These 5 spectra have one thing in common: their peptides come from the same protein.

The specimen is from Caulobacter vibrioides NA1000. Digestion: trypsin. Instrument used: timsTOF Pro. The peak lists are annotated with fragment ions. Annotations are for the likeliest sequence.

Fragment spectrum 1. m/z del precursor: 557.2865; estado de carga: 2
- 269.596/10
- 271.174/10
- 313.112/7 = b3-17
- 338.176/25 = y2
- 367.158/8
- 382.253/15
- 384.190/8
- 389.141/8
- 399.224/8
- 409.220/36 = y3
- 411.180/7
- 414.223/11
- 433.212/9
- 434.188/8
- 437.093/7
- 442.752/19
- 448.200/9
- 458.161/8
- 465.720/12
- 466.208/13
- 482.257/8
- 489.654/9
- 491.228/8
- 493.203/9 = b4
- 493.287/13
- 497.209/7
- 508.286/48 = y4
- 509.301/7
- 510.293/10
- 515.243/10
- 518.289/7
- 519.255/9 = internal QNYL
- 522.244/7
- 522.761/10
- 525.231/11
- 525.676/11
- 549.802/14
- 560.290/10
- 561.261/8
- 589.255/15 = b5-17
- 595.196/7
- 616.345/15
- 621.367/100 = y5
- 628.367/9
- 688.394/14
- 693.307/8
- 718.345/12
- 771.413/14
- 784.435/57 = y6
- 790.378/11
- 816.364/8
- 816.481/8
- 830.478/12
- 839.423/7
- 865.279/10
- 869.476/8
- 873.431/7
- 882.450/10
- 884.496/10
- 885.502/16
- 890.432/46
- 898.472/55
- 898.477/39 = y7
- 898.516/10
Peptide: SQNYLVAYR
Est. probability: 0.99
Runners-up: -

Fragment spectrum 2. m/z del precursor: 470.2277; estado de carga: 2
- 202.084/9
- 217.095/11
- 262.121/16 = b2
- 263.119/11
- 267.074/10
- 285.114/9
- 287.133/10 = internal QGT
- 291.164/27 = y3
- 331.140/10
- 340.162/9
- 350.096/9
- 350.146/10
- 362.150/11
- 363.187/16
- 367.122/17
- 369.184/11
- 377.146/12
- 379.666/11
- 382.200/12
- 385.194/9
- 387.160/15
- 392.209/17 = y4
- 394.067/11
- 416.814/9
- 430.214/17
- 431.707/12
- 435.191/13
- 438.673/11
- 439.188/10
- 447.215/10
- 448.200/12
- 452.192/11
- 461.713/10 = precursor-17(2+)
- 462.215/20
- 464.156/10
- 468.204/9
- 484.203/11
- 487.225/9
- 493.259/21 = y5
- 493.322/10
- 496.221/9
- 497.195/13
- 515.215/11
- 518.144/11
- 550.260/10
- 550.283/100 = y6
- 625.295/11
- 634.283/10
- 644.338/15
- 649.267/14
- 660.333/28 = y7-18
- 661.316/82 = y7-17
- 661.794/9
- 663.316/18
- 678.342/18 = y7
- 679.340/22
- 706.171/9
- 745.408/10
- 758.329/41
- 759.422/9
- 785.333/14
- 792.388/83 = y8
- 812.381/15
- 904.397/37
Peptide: FNQGTTSGK
Est. probability: 0.99
Runners-up: -

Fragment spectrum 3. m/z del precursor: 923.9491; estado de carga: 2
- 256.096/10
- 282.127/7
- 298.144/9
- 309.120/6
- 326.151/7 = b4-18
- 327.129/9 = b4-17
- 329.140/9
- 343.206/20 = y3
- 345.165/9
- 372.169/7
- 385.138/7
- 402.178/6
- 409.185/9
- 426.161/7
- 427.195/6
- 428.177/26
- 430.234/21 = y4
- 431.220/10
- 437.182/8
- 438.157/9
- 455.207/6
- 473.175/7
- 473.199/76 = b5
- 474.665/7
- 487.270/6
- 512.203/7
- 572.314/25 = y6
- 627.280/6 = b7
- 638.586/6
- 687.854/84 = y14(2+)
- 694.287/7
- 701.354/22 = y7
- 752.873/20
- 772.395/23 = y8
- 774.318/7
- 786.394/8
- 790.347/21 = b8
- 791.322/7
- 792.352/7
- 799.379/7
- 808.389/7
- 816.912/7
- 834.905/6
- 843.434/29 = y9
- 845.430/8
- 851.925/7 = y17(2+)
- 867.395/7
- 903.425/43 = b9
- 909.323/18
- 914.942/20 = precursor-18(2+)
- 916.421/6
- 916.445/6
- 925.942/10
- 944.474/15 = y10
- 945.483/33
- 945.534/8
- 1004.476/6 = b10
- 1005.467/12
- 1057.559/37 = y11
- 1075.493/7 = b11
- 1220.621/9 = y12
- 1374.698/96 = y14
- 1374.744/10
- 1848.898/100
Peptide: GSAQEPGYLTAAQ[Deamidated]AASAPR
Est. probability: 0.99
Runners-up: -

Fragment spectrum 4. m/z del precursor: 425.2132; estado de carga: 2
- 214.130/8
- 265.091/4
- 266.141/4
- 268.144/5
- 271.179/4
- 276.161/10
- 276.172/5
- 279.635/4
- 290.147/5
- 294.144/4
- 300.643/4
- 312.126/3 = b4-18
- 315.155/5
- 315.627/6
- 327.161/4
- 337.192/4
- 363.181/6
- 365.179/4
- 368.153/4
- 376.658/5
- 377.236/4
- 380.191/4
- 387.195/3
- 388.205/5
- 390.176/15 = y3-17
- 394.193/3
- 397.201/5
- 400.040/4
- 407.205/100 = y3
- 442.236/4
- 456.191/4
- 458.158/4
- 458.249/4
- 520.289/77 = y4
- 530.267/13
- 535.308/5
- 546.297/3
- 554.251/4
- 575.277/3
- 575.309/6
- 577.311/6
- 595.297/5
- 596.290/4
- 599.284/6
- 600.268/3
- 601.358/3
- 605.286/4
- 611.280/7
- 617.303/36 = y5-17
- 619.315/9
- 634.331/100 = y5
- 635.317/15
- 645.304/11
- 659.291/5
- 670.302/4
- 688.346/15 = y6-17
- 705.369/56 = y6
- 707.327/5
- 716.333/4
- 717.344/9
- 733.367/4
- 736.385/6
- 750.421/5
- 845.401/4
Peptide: GSANIMTR
Est. probability: 0.99
Runners-up: -

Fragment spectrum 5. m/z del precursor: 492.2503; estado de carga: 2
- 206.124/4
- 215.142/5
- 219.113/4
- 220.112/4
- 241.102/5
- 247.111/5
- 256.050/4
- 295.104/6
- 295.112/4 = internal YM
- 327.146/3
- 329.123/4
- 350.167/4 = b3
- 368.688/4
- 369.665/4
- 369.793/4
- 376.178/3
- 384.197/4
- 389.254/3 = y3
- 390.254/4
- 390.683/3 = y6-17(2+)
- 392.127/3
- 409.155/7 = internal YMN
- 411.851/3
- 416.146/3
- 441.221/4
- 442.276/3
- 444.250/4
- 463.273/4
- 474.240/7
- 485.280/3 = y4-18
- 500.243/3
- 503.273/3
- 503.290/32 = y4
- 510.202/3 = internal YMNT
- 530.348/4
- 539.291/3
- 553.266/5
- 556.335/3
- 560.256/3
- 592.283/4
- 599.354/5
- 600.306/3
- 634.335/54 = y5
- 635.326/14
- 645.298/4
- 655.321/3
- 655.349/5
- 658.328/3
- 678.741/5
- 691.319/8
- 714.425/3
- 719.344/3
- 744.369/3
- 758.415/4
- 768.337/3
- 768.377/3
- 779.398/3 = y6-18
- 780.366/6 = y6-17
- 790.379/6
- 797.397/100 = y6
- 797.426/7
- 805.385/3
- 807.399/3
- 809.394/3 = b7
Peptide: SVYMNTLR
Est. probability: 0.98
Runners-up: -

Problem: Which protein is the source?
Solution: TonB-dependent receptor (CCNA_01859, A0A0H3C8C8).

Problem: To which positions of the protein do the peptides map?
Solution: FNQGTTSGK (91-99), GSANIMTR (162-169), SQNYLVAYR (201-209), GSAQEPGYLTAAQAASAPR (248-266), SVYMNTLR (301-308).

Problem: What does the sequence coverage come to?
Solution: 8% of the protein: 53 of 677 residues.